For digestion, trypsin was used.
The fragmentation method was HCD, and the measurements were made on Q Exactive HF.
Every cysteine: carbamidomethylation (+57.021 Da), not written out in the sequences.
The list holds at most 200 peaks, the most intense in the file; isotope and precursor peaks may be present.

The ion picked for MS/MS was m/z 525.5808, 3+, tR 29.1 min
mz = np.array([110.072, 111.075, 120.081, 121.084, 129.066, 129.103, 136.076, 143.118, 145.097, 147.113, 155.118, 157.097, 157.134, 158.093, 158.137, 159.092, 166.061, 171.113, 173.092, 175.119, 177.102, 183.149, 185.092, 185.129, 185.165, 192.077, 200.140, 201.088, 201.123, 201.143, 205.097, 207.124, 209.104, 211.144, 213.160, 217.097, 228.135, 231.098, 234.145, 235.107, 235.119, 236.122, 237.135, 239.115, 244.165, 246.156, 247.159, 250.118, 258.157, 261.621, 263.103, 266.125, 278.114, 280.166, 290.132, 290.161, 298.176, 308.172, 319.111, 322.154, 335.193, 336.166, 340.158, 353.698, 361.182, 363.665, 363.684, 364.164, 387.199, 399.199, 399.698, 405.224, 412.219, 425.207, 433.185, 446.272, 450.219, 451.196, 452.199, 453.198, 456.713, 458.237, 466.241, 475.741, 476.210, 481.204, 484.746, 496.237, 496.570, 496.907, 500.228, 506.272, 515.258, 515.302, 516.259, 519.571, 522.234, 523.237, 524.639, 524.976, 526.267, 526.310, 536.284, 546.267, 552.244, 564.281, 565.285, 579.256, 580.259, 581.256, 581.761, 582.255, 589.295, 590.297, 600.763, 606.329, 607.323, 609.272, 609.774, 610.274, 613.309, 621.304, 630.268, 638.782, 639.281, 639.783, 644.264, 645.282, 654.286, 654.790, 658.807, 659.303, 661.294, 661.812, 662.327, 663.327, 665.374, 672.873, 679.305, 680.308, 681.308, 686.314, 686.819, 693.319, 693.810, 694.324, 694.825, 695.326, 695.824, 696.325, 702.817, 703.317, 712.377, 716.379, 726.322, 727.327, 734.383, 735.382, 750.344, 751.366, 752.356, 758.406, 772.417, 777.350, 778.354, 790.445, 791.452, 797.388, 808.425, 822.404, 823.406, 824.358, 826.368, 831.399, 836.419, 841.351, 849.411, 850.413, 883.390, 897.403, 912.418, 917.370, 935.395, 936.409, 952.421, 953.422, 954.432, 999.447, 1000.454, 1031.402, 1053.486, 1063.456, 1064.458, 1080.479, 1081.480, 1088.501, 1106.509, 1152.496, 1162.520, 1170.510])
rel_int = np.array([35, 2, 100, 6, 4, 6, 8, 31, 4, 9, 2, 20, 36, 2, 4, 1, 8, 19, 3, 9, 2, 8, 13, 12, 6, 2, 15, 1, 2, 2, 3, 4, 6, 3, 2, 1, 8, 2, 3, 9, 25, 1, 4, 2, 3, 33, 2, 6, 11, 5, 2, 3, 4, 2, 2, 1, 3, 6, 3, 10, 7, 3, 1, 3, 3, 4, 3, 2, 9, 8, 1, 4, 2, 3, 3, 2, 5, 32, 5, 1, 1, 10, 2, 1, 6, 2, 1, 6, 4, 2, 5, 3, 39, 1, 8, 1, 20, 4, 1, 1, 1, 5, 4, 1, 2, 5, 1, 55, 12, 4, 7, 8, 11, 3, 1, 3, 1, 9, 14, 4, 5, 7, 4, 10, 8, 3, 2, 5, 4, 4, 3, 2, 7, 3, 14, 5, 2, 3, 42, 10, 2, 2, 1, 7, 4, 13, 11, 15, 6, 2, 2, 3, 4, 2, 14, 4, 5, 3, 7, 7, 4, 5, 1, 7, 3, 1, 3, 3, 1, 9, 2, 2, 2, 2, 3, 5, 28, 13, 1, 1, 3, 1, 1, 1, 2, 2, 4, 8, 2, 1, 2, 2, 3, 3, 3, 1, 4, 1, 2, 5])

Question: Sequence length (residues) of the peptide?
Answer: Residues: 14.

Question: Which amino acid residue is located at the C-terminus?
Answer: R (arginine).

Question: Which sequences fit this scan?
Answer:
1) VAPHTDIDFGAEM(+15.99)R [high]

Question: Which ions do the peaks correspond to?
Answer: immonium H at 110.072; immonium H isotope at 111.075; immonium F at 120.081; immonium F isotope at 121.084; a2 at 143.118; y1-NH3 at 158.093; b2 at 171.113; y1 at 175.119; y3-H2O++ at 217.097; y2-CH4SO at 258.157; y4++ at 261.621; y5++ at 290.132; y2 at 322.154; internal-PHT at 336.166; y6++ at 363.665; y6++ isotope at 364.164; y3-CH4SO at 387.199; b4 at 405.224; b8++ at 425.207; y3-H2O at 433.185; y3 at 451.196; y3 isotope at 452.199; y3 2nd isotope at 453.198; y4-CH4SO at 458.237; b5 at 506.272; y5-CH4SO at 515.258; y5-CH4SO isotope at 516.259; y4 at 522.234; y4 isotope at 523.237; internal-PHTDI at 564.281; internal-PHTDI isotope at 565.285; y5 at 579.256; y5 isotope at 580.259; b6 at 621.304; y11-H2O++ at 645.282; y11++ at 654.286; y11++ isotope at 654.790; y6-CH4SO at 662.327; y6-CH4SO isotope at 663.327; internal-PHTDID at 679.305; internal-PHTDID isotope at 680.308; internal-PHTDID 2nd isotope at 681.308; y12-H2O++ at 693.810; y12++ at 702.817; y12++ isotope at 703.317; b7-H2O at 716.379; y6 at 726.322; y6 isotope at 727.327; b7 at 734.383; b7 isotope at 735.382; y7-CH4SO at 777.350; y7-CH4SO isotope at 778.354; b8-H2O at 831.399; y7 at 841.351; b8 at 849.411; b8 isotope at 850.413; y8 at 954.432; y10-CH4SO at 1106.509; y10-H2O at 1152.496; y10 at 1170.510

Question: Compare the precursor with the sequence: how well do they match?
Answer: Against the calculated m/z of 525.5804, the error is +0.7 ppm.

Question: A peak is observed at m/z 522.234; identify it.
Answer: Ion: y4. m/z: 522.234. Corresponds to the last 4 residues (AEMR), charge 1+.